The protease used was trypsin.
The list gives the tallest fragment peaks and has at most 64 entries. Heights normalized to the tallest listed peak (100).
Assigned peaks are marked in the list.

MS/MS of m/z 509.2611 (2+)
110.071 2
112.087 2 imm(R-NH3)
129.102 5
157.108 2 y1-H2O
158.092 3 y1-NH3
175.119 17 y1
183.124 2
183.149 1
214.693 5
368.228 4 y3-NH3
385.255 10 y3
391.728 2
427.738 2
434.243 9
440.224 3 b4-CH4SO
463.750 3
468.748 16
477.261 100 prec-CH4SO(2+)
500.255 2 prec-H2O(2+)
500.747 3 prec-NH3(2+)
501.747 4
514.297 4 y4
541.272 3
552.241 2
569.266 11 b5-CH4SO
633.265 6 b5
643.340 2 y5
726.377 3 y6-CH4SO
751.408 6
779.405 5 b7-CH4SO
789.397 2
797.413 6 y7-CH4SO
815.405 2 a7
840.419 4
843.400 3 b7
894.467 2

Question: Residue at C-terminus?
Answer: It is arginine (R).

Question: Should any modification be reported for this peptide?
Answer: Yes, the following: oxidation on M3.

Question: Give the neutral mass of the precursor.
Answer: 1016.508 Da, obtained as 2 × (m/z − 1.00728).

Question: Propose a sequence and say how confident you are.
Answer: RAM[Oxidation]EEPLR - 0.99

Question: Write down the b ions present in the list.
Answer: b5 and b7.